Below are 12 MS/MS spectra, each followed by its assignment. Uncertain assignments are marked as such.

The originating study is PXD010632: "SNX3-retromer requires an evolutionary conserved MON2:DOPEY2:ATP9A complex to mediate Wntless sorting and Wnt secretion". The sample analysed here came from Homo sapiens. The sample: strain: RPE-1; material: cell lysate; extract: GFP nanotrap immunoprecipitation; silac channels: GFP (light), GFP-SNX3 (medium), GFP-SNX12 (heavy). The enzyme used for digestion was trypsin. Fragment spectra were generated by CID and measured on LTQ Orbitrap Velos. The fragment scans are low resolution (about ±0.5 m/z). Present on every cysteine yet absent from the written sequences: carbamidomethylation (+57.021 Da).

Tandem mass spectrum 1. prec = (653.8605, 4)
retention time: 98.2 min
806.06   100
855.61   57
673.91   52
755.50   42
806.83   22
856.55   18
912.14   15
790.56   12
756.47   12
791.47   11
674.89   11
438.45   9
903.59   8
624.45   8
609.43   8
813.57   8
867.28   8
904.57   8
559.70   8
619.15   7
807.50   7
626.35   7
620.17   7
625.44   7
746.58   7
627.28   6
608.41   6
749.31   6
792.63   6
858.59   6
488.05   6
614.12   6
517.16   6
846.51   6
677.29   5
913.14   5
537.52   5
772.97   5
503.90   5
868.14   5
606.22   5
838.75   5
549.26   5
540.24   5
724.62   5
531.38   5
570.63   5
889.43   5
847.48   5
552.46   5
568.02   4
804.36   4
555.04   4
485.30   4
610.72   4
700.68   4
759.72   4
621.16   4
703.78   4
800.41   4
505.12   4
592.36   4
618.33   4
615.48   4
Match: VK[Label:13C(6)15N(2)]EALAGLLVTYPNSQEAENWK[Label:13C(6)15N(2)]K[Label:13C(6)15N(2)] (confidence 0.99)
Theoretical neutral mass: 2611.4072 Da | Matched intensity: 44% | Species: Homo sapiens
Explained peaks: y11^2 (673.91); y12^2 (755.50); b8 (790.56); y13^2 (806.06); y14^2 (855.61); b9 (903.59); y15^2 (912.14)

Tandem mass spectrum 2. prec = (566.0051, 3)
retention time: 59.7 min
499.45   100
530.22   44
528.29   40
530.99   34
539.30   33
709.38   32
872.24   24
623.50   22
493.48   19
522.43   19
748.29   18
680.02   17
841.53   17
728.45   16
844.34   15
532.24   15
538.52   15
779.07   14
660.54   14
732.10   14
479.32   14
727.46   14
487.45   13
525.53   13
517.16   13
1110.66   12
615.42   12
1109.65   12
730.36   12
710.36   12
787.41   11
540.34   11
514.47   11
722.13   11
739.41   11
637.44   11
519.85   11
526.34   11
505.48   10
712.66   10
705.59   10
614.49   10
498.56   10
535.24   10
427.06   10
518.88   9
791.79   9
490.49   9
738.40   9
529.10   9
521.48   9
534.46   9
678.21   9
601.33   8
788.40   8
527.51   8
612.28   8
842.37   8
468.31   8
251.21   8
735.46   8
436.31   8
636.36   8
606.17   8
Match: LSHLK[Label:13C(6)15N(2)]PSSEGLAIVTK[Label:13C(6)15N(2)] (confidence 0.99)
Theoretical neutral mass: 1694.9902 Da | Matched intensity: 30% | Species: Homo sapiens
Explained peaks: y4 (468.31); y14^3 (499.45); y15^3 (528.29); y5 (539.30); y5 isotope (540.34); y12^2 (623.50); y13^2 (680.02); y7 (709.38); y7 isotope (710.36); y11 (1109.65)

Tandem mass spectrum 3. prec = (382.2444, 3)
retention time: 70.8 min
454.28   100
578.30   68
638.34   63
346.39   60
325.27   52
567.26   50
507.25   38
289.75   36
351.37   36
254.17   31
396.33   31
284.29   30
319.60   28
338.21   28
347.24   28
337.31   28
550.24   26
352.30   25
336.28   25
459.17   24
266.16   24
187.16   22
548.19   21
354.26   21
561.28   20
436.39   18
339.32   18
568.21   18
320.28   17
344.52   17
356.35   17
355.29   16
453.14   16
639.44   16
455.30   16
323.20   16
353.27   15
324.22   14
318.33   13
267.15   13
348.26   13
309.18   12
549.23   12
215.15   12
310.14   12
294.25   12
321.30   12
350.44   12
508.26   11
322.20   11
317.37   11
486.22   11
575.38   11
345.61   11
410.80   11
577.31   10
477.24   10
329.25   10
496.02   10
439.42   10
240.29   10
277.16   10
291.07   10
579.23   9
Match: R[Label:13C(6)15N(4)]VLQALEGLK[Label:13C(6)15N(2)] (confidence 0.99)
Theoretical neutral mass: 1143.7095 Da | Matched intensity: 48% | Species: Homo sapiens
Explained peaks: b4^2 (254.17); b2 (266.16); y5^2 (284.29); b5^2 (289.75); y3 (325.27); b6^2 (346.39); a3 (351.37); b7^2 (410.80); b8^2 (439.42); y4 (454.28); y4 isotope (455.30); b4 (507.25); b4 isotope (508.26); y5 (567.26); y5 isotope (568.21); b5 (578.30); b5 isotope (579.23); y6 (638.34); y6 isotope (639.44)

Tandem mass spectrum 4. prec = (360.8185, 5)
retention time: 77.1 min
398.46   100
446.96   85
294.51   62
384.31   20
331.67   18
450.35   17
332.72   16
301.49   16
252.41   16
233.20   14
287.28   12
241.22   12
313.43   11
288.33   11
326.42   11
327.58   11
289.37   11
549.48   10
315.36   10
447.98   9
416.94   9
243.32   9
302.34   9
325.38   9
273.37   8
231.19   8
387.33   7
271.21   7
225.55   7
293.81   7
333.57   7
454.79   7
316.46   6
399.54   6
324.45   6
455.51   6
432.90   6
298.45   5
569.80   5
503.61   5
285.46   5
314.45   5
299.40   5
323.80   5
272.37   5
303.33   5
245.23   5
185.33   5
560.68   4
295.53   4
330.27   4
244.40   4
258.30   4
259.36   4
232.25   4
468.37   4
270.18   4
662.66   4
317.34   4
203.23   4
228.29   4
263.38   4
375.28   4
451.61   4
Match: R[Label:13C(6)15N(4)]K[Label:13C(6)15N(2)]LEHLITELVHQR[Label:13C(6)15N(4)] (confidence 0.99)
Theoretical neutral mass: 1799.0524 Da | Matched intensity: 34% | Species: Homo sapiens
Explained peaks: y1 (185.33); b4^2 (273.37); y2 (313.43); b6^2 or b3-H2O (398.46); y7^2 (446.96); y3 (450.35); y4 (549.48); y5 (662.66)

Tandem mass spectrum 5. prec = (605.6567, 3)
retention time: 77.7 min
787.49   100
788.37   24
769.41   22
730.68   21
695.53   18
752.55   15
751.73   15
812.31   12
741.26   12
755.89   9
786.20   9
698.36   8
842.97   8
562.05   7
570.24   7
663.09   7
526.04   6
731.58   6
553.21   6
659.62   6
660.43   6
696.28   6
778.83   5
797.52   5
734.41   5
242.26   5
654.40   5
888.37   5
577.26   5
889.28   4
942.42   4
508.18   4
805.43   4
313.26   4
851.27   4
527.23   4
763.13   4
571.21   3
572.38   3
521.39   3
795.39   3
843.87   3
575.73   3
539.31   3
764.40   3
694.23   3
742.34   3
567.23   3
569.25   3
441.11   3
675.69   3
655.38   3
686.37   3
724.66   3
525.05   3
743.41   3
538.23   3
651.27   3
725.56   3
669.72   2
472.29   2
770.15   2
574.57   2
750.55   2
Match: LQALANEQAAAAHELEK[Label:13C(6)15N(2)] (confidence 0.99)
Theoretical neutral mass: 1813.9414 Da | Matched intensity: 31% | Species: Homo sapiens
Explained peaks: y4 (526.04); y5 (663.09); y13^2 (695.53); y14^2 (751.73); y15^2 (787.49)

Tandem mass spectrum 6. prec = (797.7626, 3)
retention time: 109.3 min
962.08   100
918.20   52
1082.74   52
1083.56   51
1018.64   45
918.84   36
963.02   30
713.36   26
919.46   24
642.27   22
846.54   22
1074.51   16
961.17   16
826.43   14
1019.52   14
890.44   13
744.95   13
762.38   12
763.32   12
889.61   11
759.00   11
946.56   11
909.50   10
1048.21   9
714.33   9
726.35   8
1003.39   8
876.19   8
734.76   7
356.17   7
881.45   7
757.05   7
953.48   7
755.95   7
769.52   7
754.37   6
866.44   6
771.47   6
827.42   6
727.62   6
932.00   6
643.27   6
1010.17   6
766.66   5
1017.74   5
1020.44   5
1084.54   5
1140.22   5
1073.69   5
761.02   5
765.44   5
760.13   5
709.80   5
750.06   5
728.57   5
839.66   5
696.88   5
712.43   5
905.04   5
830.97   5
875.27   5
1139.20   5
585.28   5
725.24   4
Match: ILELSGSSSEDSEK[Label:2H(4)]VIAGLYQR[Label:13C(6)] (confidence 0.99)
Theoretical neutral mass: 2390.2574 Da | Matched intensity: 48% | Species: Homo sapiens
Explained peaks: b3 (356.17); y4 (585.28); y5 (642.27); y5 isotope (643.27); y6 (713.36); y6 isotope (714.33); y7 (826.43); y7 isotope (827.42); y15^2 (846.54); y16^2 (890.44); y17-H2O^2 (909.50); y17^2 (918.20); y18^2 (962.08); b10 (1003.39); y19^2 (1018.64); y20-NH3^2 or y20-H2O^2 (1074.51); y20^2 (1082.74)

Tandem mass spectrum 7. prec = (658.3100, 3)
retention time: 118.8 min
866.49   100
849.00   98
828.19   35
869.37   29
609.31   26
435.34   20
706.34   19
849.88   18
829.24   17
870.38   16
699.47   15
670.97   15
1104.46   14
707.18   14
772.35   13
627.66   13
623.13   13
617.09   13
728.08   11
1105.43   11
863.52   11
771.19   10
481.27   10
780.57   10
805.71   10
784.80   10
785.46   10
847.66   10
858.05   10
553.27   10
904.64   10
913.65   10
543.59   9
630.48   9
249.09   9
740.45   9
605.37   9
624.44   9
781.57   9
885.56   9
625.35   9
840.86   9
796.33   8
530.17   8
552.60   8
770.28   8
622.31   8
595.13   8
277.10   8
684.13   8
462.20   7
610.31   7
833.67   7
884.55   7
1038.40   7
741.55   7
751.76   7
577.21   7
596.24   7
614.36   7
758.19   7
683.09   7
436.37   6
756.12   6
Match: FESVIHEFDPYFNYR[Label:13C(6)15N(4)] (confidence 0.99)
Theoretical neutral mass: 1971.9031 Da | Matched intensity: 35% | Species: Homo sapiens
Explained peaks: a2 (249.09); b2 (277.10); y6^2 or a4 (435.34); y3 (462.20); b9^2 (552.60); y4 (609.31); y4 isotope (610.31); b11^2 (683.09); y10^2 (699.47); y5 (772.35); y12^2 (805.71); y13^2 (849.00); y6 (869.37); y6 isotope (870.38); y14^2 (913.65); b9 (1104.46); b9 isotope (1105.43)

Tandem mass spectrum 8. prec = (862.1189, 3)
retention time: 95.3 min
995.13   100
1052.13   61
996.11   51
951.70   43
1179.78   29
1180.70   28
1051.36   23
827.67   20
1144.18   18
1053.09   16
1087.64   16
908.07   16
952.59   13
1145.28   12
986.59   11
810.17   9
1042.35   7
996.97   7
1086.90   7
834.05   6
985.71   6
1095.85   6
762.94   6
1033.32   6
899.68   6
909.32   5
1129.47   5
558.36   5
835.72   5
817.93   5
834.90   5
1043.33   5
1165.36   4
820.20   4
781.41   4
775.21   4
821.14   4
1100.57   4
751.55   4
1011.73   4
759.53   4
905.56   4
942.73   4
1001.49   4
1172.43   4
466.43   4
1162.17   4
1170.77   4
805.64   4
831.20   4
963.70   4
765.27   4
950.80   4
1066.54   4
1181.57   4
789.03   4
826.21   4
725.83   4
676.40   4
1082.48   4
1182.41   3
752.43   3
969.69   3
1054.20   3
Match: IIANALSSEPACLAEIEEDK[Label:13C(6)15N(2)]AR[Label:13C(6)15N(4)]R[Label:13C(6)15N(4)] (confidence 0.99)
Theoretical neutral mass: 2583.3321 Da | Matched intensity: 35% | Species: Homo sapiens
Explained peaks: y12^2 (759.53); b16^2 (827.67); b9 (899.68); y15^2 (908.07); y16^2 (951.70); y17^2 (995.13); y20^2 (1144.18); y21^2 (1179.78)

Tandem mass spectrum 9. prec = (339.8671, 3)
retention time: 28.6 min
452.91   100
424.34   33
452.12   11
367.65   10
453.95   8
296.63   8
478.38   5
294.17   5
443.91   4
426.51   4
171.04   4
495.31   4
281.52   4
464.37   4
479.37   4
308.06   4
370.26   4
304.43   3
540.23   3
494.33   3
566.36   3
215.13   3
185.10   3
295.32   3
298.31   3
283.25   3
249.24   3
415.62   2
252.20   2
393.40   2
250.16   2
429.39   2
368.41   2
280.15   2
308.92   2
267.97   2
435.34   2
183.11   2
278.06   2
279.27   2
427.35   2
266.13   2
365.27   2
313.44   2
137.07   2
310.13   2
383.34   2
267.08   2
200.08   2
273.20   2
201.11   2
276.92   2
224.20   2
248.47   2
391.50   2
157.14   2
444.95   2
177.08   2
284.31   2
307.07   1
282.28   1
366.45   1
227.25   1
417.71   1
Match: LGLGHNQIR[Label:13C(6)15N(4)] (confidence 0.99)
Theoretical neutral mass: 1016.5755 Da | Matched intensity: 53% | Species: Homo sapiens
Explained peaks: y1 (185.10); b6^2 (296.63); y2 (298.31); y6^2 (367.65); y7^2 (424.34); y8^2 (452.91); b5 (478.38); y4 (540.23)

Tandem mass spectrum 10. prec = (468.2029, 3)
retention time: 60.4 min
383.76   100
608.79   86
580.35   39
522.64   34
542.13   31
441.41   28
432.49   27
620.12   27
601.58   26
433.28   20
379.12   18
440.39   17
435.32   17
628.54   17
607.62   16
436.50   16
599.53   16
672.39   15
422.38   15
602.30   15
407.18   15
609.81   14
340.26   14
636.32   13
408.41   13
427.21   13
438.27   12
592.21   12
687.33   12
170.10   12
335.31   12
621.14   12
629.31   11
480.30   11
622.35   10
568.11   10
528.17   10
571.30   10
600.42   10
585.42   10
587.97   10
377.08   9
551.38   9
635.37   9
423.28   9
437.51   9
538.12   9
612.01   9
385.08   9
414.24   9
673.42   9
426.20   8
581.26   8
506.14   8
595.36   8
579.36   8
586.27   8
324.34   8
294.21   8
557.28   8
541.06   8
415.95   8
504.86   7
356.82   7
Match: WGDYDSHDIER[Label:13C(6)15N(4)] (confidence 0.99)
Theoretical neutral mass: 1401.5825 Da | Matched intensity: 34% | Species: Homo sapiens
Explained peaks: y5^2 (340.26); y6^2 (383.76); y3 (427.21); y7^2 (441.41); y8^2 (522.64); y4 (542.13); y9^2 (580.35); y10^2 (608.79)

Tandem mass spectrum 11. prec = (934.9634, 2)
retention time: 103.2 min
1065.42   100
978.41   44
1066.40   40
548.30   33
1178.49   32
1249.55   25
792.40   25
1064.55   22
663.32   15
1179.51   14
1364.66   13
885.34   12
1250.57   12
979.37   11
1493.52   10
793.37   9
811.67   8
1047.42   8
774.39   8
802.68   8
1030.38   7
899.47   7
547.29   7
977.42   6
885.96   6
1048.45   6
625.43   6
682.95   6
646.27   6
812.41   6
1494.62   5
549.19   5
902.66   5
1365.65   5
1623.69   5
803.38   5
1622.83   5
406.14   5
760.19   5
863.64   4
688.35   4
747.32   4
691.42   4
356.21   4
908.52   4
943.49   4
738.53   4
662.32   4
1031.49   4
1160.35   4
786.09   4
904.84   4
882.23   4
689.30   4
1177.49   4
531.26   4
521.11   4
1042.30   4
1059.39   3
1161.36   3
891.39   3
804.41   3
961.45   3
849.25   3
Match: VFEEDALSWEDK[Label:13C(6)15N(2)]LNR[Label:13C(6)15N(4)] (confidence 0.99)
Theoretical neutral mass: 1867.9071 Da | Matched intensity: 74% | Species: Homo sapiens
Explained peaks: y4-NH3 (531.26); y4 (548.30); y4 isotope (549.19); y10^2 (625.43); y5-NH3 (646.27); y5 (663.32); y11^2 (682.95); y12^2 (747.32); y6-H2O (774.39); y6 (792.40); y6 isotope (793.37); y13^2 (811.67); y14^2 (885.34); b8 (891.39); y7-NH3 (961.45); y7 (978.41); y7 isotope (979.37); y8-H2O (1047.42); b9-H2O (1059.39); y8 (1065.42); y8 isotope (1066.40); y9 (1178.49); y9 isotope (1179.51); y10 (1249.55); y10 isotope (1250.57); y11 (1364.66); y11 isotope (1365.65); y12 (1493.52); y12 isotope (1494.62); y13 (1622.83); y13 isotope (1623.69)

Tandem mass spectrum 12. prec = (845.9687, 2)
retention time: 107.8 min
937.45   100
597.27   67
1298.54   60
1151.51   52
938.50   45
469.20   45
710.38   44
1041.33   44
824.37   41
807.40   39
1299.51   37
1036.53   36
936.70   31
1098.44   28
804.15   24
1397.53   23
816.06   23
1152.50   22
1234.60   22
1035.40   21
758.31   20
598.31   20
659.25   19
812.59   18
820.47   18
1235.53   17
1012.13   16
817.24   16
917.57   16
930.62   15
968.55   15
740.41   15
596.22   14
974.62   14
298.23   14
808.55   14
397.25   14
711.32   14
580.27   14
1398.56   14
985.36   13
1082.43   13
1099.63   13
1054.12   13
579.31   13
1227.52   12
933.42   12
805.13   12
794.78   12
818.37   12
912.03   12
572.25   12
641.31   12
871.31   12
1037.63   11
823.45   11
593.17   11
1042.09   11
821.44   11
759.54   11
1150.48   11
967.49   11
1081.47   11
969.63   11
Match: SPLVM[Oxidation]DVLNIQGVQR[Label:13C(6)] (confidence 0.70) or other (confidence 0.30)
Explained peaks: b3 (298.23); b4 (397.25); y5 (593.17); b6-H2O (641.31); b6 (659.25); b7-H2O (740.41); b7 (758.31); y7 (820.47); y7 isotope (821.44); b8 (871.31); y8 (933.42); b9-H2O (967.49); b9 (985.36); b10-NH3 (1081.47); b10 (1098.44); b10 isotope (1099.63)